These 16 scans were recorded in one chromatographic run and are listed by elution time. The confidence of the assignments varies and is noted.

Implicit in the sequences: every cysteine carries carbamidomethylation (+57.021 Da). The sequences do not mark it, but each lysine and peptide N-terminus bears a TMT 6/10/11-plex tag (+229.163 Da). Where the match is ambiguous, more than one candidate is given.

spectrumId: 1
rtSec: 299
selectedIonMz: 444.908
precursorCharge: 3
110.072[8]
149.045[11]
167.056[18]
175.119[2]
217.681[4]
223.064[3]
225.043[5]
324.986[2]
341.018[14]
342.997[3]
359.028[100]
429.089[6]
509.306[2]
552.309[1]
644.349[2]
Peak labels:
175.119 y1
644.349 y7
552.309 b3
110.072 immonium H
Best match: HNAHGAGNGLR
Certainty: 90%
Elemental formula: C52[13C]4H90N21[15N]O16
Bonds covered: 3 of 10
Protein: Protein phosphatase 1B (Ppm1b, P35815)
Observed mass: 1331.702 Da

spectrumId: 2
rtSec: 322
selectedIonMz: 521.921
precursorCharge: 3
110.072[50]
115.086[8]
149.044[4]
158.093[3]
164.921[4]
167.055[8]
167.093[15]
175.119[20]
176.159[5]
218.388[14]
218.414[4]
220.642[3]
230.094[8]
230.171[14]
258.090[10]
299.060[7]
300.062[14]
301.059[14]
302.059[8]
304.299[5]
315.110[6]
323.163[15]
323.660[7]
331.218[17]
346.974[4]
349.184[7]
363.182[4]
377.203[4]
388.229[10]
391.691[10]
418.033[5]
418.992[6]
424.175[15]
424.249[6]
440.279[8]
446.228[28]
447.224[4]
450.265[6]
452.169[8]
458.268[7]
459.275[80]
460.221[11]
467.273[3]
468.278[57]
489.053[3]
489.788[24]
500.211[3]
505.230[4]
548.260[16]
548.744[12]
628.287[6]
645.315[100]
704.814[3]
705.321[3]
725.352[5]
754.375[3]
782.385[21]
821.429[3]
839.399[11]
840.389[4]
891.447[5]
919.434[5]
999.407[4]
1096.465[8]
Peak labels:
175.119 y1
388.229 y4
548.260 y5
645.315 y6
323.163 y6^2+
839.399 y8
999.407 y9
500.211 y9^2+
1096.465 y10
548.744 y10^2+
331.218 b1
468.278 b2
725.352 b4
363.182 b4^2+
782.385 b5
391.691 b5^2+
919.434 b6
460.221 b6^2+
158.093 y1-NH3
628.287 y6-NH3
450.265 b2-H2O
440.279 a2
891.447 a6
230.094 internal PC-CO
258.090 internal PC
315.110 internal PCG
452.169 internal HPCG
110.072 immonium H
230.171 tag ion
Best match: THPCGHPCGGVR
Certainty: 99%
Elemental formula: C61[13C]4H103N22[15N]O18S2
Bonds covered: 9 of 11
Protein: RCR-type E3 ubiquitin transferase (Mycbp2, A0A8I6A2N3)
Observed mass: 1562.741 Da

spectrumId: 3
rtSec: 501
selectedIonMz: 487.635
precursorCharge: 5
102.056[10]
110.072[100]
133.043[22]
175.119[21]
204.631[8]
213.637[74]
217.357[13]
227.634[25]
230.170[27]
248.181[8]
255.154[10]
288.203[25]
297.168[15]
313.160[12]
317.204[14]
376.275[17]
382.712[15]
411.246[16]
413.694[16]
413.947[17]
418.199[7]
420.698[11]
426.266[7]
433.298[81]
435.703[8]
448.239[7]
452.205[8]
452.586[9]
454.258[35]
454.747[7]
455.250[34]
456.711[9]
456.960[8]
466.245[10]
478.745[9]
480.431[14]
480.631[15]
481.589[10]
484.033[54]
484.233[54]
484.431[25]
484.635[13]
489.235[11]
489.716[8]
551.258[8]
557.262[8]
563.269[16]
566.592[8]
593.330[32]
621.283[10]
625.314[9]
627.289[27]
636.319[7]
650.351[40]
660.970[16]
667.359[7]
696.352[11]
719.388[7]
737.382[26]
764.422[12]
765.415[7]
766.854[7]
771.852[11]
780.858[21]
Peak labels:
376.275 y1
433.298 y2
593.330 y3
297.168 y3^2+
650.351 y4
737.382 y5
627.289 y14^3+
660.970 y15^3+
317.204 b1
454.258 b2
227.634 b2^2+
636.319 b9^2+
780.858 b11^2+
566.592 b12^3+
771.852 b11-H2O^2+
426.266 a2
484.033 parent-H2O^5+
484.233 parent-NH3^5+
102.056 immonium E
110.072 immonium H
133.043 immonium C(cam)
230.170 tag ion
484.431 parent-NH3^5+ 13C
484.635 parent-NH3^5+ 13C2
Best match: SHTGDRPYQCEHSGCGK
Certainty: 99%
Elemental formula: C94[13C]8H158N30[15N]2O33S2
Bonds covered: 10 of 16
Observed mass: 2433.139 Da

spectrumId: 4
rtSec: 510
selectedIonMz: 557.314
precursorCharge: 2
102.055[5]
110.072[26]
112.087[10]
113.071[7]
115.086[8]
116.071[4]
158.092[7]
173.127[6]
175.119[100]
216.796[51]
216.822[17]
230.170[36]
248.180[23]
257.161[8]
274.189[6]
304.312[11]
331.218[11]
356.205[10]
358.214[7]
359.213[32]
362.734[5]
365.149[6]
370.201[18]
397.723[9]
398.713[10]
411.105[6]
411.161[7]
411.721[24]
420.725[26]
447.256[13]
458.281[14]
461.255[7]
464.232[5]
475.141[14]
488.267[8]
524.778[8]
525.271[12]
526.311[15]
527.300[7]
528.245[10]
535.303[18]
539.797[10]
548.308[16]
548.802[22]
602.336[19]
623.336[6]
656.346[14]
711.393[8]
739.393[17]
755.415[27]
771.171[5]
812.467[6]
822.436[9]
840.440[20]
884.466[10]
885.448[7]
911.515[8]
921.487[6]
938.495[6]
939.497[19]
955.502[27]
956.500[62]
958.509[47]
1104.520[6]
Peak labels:
175.119 y1
274.189 y2
656.346 y6
755.415 y7
359.213 b1
458.281 b2
602.336 b4
739.393 b5
370.201 b5^2+
840.440 b6
420.725 b6^2+
158.092 y1-NH3
257.161 y2-NH3
527.300 b3-H2O
822.436 b6-H2O
411.721 b6-H2O^2+
461.255 b7-H2O^2+
331.218 a1
548.308 parent-H2O^2+
548.802 parent-NH3^2+
102.055 immonium E
110.072 immonium H
112.087 immonium R-NH3
230.170 tag ion
Best match: EVSGHTVR
Certainty: 99%
Elemental formula: C44[13C]4H81N14[15N]O15
Bonds covered: 6 of 7
Observed mass: 1112.613 Da

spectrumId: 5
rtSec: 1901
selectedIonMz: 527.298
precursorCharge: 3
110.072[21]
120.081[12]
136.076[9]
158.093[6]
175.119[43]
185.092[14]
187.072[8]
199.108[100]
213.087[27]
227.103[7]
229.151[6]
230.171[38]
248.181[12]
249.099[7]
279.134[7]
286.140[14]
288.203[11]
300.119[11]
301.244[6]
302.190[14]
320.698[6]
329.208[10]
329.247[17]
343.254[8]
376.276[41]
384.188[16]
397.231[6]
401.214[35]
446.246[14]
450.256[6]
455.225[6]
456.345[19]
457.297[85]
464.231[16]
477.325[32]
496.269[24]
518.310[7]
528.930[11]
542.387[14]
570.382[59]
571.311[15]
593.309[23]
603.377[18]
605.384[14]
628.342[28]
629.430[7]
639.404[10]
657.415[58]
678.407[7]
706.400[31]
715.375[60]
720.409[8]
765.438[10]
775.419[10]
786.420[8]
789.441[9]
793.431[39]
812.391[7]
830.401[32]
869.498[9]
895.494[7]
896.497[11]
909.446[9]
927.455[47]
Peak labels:
376.276 y1
477.325 y2
605.384 y4
720.409 y5
343.254 b1
456.345 b2
603.377 b3
789.441 b5
230.171 tag ion
Best match: ILM[Oxidation]ADADGATK
Certainty: 90%
Elemental formula: C62[13C]8H120N14[15N]2O22S
Bonds covered: 8 of 10
Protein: Dolichyl-phosphate beta-glucosyltransferase (Alg5, A6JVD5)
Observed mass: 1578.872 Da

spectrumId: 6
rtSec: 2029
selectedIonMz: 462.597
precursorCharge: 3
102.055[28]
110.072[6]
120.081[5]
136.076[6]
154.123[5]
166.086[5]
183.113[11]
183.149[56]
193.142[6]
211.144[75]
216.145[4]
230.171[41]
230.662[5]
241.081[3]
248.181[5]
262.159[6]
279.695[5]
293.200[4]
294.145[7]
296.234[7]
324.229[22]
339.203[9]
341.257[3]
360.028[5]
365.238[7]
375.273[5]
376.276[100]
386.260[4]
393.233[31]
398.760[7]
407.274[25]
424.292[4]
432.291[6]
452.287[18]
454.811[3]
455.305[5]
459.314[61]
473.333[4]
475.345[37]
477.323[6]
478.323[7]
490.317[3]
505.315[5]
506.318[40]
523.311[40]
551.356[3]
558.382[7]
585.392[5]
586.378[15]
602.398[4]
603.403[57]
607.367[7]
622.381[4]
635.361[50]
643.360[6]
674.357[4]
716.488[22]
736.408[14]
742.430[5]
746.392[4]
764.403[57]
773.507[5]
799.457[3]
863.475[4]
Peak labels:
376.276 y1
523.311 y2
262.159 y2^2+
622.381 y3
393.233 b1
506.318 b2
635.361 b3
764.403 b4
863.475 b5
459.314 y2-CH4SO
558.382 y3-CH4SO
746.392 b4-H2O
365.238 a1
478.323 a2
607.367 a3
736.408 a4
102.055 immonium E
136.076 immonium Y
230.171 tag ion
Best match: YLEEVM[Oxidation]K
Certainty: 99%
Elemental formula: C57[13C]8H106N10[15N]2O18S
Bonds covered: 6 of 6
Protein: Phosphoacetylglucosamine mutase (Pgm3, A6I1U8)
Observed mass: 1384.769 Da

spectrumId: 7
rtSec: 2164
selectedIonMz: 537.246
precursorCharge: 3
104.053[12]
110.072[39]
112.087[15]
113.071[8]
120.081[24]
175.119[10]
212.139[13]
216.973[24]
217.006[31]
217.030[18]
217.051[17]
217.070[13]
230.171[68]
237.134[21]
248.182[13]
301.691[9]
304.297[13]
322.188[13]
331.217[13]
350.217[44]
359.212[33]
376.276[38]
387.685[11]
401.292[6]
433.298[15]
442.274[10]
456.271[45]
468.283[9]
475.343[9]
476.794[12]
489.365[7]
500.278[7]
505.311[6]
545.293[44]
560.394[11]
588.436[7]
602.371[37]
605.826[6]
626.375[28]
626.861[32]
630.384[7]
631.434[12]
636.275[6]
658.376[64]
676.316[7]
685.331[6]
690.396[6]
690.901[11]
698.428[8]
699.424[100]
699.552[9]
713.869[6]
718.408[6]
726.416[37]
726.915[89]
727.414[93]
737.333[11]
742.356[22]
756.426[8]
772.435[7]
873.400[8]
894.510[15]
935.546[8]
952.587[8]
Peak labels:
175.119 y1
322.188 y2
685.331 y5
742.356 y6
873.400 y7
737.333 b5
104.053 immonium M
112.087 immonium R-NH3
120.081 immonium F
230.171 tag ion
Best match: DM[Oxidation]SGTMGFSEFR
Certainty: 85%
Elemental formula: C65[13C]4H105N16[15N]O23S2
Bonds covered: 5 of 11
Protein: Sorcin (Sri, A0ABK0LNI2)
Observed mass: 1608.716 Da

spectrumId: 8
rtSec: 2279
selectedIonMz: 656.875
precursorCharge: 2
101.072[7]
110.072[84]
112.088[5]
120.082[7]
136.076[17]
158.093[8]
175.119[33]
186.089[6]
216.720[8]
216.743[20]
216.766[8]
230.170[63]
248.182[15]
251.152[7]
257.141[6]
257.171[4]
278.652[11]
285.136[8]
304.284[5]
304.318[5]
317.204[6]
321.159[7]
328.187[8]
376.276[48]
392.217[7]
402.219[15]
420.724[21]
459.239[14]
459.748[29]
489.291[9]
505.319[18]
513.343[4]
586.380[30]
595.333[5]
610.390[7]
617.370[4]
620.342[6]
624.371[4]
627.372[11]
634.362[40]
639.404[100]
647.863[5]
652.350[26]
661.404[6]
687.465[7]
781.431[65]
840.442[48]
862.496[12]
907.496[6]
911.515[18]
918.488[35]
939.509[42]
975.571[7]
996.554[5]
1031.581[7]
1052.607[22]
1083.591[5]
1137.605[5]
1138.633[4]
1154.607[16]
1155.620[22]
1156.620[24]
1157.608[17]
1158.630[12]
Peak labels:
175.119 y1
661.404 y5
996.554 y8
317.204 b1
489.291 b3
652.350 b4
862.496 b6
975.571 b7
1138.633 b8
158.093 y1-NH3
321.159 y2-NH3
647.863 parent-H2O^2+
112.088 immonium R-NH3
136.076 immonium Y
230.170 tag ion
Best match: STAYPLLYR
Certainty: 90%
Elemental formula: C59[13C]4H98N13[15N]O16
Bonds covered: 6 of 8
Protein: Nuclear receptor co-repressor 2 (Ncor2, A0A0G2JU91)
Observed mass: 1311.735 Da

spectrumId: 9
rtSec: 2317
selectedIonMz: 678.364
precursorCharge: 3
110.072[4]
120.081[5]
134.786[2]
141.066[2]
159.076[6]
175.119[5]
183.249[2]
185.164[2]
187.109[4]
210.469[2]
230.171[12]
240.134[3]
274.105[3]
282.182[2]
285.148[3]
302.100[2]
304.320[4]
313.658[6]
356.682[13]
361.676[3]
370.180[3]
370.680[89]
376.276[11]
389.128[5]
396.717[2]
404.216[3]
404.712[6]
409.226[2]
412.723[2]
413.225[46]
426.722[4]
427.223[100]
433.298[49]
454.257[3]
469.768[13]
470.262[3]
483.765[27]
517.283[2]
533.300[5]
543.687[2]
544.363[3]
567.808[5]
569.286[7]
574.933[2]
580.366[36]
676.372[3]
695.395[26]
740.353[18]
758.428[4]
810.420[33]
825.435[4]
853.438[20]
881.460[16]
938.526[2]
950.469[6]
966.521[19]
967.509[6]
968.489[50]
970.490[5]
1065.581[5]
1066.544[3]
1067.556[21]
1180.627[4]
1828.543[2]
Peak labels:
376.276 y1
433.298 y2
580.366 y3
695.395 y4
810.420 y5
881.460 y6
968.489 y7
1067.556 y8
454.257 b2
569.286 b3
285.148 b3^2+
313.658 b4^2+
740.353 b5
370.680 b5^2+
853.438 b6
427.223 b6^2+
966.521 b7
483.765 b7^2+
1065.581 b8
533.300 b8^2+
361.676 b5-H2O^2+
567.808 b9-H2O^2+
938.526 a7
141.066 internal SA-H2O
159.076 internal SA
187.109 internal VS
274.105 internal SAD
302.100 internal ADD
389.128 internal SADD
110.072 immonium H
120.081 immonium F
230.171 tag ion
Best match: SHDGNLLVSADDFGK
Certainty: 99%
Elemental formula: C83[13C]8H143N21[15N]2O29
Bonds covered: 13 of 14
Protein: Echinoderm microtubule-associated protein-like 2 (Eml2, Q6P6T4)
Observed mass: 2032.070 Da

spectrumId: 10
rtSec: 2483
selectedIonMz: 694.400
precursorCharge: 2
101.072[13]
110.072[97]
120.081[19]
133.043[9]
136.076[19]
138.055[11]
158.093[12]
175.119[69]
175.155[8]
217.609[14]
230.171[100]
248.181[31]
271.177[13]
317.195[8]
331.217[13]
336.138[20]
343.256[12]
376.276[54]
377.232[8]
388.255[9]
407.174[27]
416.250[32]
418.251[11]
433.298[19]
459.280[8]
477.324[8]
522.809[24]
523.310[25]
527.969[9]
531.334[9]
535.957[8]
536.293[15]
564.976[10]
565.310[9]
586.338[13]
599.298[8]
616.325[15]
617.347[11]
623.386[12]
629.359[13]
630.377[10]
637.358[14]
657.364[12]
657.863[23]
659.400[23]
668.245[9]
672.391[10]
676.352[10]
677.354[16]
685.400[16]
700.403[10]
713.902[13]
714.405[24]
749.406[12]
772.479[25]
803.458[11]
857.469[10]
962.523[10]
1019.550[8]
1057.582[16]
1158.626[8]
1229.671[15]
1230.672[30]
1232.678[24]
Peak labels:
175.119 y1
616.325 y5
857.469 y7
1057.582 y9
331.217 b1
418.251 b2
531.334 b3
659.400 b4
772.479 b5
158.093 y1-NH3
271.177 y2-NH3
599.298 y5-NH3
685.400 parent-H2O^2+
101.072 immonium Q
133.043 immonium C(cam)
230.171 tag ion
Best match: TSIQLPACLR
Certainty: 99%
Elemental formula: C57[13C]4H107N16[15N]O17S
Bonds covered: 6 of 9
Observed mass: 1386.785 Da

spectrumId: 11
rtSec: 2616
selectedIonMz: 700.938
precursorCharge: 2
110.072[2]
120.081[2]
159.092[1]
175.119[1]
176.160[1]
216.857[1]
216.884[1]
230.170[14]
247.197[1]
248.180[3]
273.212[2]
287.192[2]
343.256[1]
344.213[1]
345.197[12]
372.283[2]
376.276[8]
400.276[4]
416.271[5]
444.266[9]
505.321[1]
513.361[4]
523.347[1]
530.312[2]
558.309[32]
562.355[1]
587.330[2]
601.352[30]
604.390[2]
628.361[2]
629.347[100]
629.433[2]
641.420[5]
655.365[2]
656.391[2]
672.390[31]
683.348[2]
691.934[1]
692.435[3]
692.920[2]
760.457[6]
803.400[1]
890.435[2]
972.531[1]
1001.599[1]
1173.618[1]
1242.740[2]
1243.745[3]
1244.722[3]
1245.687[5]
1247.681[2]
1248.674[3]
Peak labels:
376.276 y1
562.355 y2
760.457 y4
1001.599 y6
287.192 b1
400.276 b2
513.361 b3
641.420 b4
372.283 a2
691.934 parent-H2O^2+
159.092 immonium W
230.170 tag ion
Best match: GILQPTWK
Certainty: 90%
Elemental formula: C61[13C]8H111N13[15N]2O15
Bonds covered: 6 of 7
Protein: Phosphatidate cytidylyltransferase 1 (Cds1, O35052)
Observed mass: 1399.861 Da

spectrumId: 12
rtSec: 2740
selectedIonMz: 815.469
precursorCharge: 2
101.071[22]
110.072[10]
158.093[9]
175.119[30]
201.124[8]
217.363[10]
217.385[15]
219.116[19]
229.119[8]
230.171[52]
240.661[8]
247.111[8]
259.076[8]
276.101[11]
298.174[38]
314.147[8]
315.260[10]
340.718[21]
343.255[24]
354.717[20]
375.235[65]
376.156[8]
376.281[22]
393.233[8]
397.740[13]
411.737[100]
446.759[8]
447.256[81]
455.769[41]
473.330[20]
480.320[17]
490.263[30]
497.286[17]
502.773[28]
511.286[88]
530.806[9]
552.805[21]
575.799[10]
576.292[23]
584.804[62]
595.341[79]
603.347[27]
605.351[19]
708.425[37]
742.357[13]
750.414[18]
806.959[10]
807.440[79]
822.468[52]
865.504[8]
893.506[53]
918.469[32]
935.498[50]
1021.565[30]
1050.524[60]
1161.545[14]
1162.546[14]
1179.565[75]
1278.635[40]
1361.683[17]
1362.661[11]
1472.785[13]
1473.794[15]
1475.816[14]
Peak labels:
376.281 y1
393.233 b1
742.357 b4
806.959 parent-NH3^2+
230.171 tag ion
Best match: YSFDVTNVVK
Certainty: 60%
Other contenders: LQRGASRGVGWGR via the M+1 peak, probability 10%
Observed mass: 1628.923 Da
Another precursor seems to contribute: LHDINAQM[Oxidation]VEDQGFLDSLR, 3+, precursor 816.08. Ions: y1 175.119, y3 375.235, y4 490.263, b3 595.341, y5 603.347, b4 708.425, y6 750.414, y7 807.440, b5 822.468, b6 893.506, y8 935.498, b7 1021.565, y9 1050.524, y10 1179.565, y11 1278.635

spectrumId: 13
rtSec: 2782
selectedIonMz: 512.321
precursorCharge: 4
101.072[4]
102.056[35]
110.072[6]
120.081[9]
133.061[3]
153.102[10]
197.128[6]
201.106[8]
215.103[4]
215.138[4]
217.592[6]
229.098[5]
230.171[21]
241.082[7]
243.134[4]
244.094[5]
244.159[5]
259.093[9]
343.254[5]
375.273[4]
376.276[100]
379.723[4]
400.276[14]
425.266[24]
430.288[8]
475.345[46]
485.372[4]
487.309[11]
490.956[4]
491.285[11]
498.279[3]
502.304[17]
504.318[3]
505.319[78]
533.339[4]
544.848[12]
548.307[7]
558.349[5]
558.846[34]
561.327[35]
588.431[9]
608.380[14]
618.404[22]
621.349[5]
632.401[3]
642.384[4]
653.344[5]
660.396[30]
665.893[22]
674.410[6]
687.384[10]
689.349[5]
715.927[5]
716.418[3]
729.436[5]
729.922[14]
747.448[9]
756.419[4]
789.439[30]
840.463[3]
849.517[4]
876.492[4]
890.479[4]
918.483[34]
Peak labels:
376.276 y1
475.345 y2
588.431 y3
849.517 b3
425.266 b3^2+
502.304 b5^2+
558.846 b6^2+
608.380 b7^2+
665.893 b8^2+
729.922 b9^2+
101.072 immonium Q
120.081 immonium F
230.171 tag ion
Best match: FKDPGLVDQLVK
Certainty: 99%
Elemental formula: C87[13C]12H163N18[15N]3O24
Bonds covered: 8 of 11
Protein: Serine--tRNA ligase, cytoplasmic (Sars1, Q6P799)
Observed mass: 2045.255 Da

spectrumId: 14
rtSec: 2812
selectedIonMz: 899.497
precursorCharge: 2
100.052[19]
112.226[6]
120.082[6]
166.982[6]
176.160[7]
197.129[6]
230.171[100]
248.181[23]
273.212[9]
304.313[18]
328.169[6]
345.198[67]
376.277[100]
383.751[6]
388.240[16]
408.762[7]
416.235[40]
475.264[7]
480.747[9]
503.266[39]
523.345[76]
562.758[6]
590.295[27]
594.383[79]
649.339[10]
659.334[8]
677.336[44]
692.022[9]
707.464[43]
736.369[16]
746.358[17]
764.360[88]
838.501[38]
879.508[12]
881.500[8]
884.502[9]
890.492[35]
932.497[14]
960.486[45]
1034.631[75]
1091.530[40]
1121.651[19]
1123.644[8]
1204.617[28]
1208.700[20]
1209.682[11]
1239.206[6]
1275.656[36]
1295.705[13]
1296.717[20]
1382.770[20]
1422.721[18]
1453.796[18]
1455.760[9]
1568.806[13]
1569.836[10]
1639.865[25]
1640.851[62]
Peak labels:
376.277 y1
523.345 y2
594.383 y3
707.464 y4
838.501 y5
1034.631 y7
1121.651 y8
1208.700 y9
1295.705 y10
1382.770 y11
1453.796 y12
345.198 b1
416.235 b2
503.266 b3
590.295 b4
677.336 b5
764.360 b6
960.486 b8
1091.530 b9
1204.617 b10
1275.656 b11
1422.721 b12
746.358 b6-H2O
388.240 a2
475.264 a3
649.339 a5
736.369 a6
932.497 a8
890.492 parent-H2O^2+
197.129 internal PV
328.169 internal PVM
120.082 immonium F
230.171 tag ion
1296.717 y10 13C
Best match: DASSSSPVMLAFK
Certainty: 99%
Elemental formula: C74[13C]8H134N16[15N]2O24S
Bonds covered: 11 of 12
Protein: Translin-associated protein X (Tsnax, Q9JHB5)
Observed mass: 1796.979 Da

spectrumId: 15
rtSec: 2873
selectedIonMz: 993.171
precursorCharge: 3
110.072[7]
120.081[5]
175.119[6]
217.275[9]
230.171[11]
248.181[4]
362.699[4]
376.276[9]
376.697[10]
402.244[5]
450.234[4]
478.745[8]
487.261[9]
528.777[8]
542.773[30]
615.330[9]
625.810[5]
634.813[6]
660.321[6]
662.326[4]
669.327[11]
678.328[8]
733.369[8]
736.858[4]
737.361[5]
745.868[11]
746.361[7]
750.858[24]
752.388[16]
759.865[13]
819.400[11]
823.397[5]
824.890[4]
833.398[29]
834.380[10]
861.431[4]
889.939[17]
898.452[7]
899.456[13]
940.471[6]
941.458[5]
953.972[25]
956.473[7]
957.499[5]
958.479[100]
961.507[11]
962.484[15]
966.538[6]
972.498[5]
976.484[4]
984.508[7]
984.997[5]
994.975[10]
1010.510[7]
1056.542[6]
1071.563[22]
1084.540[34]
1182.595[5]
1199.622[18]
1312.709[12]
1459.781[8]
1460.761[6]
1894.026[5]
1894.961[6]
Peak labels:
175.119 y1
402.244 y3
662.326 y5
733.369 y6
861.431 y7
958.479 y8
1071.563 y9
1199.622 y10
1312.709 y11
1459.781 y12
615.330 b3
752.388 b4
376.697 b4^2+
899.456 b5
450.234 b5^2+
956.473 b6
478.745 b6^2+
1084.540 b7
542.773 b7^2+
634.813 b9^2+
678.328 b10^2+
759.865 b11^2+
833.398 b12^2+
889.939 b13^2+
953.972 b14^2+
1010.510 b15^2+
940.471 y8-H2O
941.458 y8-NH3
1182.595 y10-NH3
625.810 b9-H2O^2+
669.327 b10-H2O^2+
750.858 b11-H2O^2+
824.890 b12-NH3^2+
1056.542 a7
110.072 immonium H
120.081 immonium F
230.171 tag ion
Best match: EQQHFGQPSSYFLQLPQAMELNR
Certainty: 99%
Elemental formula: C130[13C]4H202N35[15N]O39S
Bonds covered: 17 of 22
Protein: Kynurenine--oxoglutarate transaminase 1 (Kyat1, Q08415)
Observed mass: 2976.491 Da

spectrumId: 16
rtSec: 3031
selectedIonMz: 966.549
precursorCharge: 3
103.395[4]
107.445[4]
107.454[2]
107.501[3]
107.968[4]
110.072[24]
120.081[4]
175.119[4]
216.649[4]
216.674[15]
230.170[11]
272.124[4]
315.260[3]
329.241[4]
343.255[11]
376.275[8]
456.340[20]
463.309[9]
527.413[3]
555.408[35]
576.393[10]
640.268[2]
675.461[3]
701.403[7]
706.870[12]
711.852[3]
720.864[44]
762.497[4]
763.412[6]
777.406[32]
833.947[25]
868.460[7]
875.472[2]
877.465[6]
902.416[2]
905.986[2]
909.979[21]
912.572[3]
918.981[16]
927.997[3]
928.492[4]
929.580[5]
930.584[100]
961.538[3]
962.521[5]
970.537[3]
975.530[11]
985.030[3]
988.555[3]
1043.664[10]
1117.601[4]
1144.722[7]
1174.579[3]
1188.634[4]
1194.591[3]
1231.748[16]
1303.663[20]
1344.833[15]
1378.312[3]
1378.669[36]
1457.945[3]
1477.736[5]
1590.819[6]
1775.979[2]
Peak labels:
376.275 y1
463.309 y2
576.393 y3
675.461 y4
762.497 y5
930.584 y7
1043.664 y8
1144.722 y9
1231.748 y10
1344.833 y11
329.241 b1
701.403 b5
875.472 b7
988.555 b8
1117.601 b9
1188.634 b10
1303.663 b11
720.864 b12^2+
777.406 b13^2+
833.947 b14^2+
877.465 b15^2+
927.997 b16^2+
912.572 y7-H2O
970.537 b8-H2O
711.852 b12-H2O^2+
868.460 b15-H2O^2+
918.981 b16-H2O^2+
975.530 b17-H2O^2+
110.072 immonium H
230.170 tag ion
928.492 b16^2+ 13C
Best match: VSLGDSSLEADHIISTIPASVLSK
Certainty: 99%
Elemental formula: C122[13C]8H219N29[15N]2O42
Bonds covered: 18 of 23
Protein: Amine oxidase (Ppox, D3ZVN7)
Observed mass: 2896.625 Da

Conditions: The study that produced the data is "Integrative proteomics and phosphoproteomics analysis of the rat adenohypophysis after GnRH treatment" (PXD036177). Source organism: Rattus norvegicus. Conditions of this sample: material: adenohypophysis; multiplexed conditions: negative control and GnRH (gonadorelin) treated. enzyme=trypsin. Instrument: Q Exactive HF (fragmentation by HCD).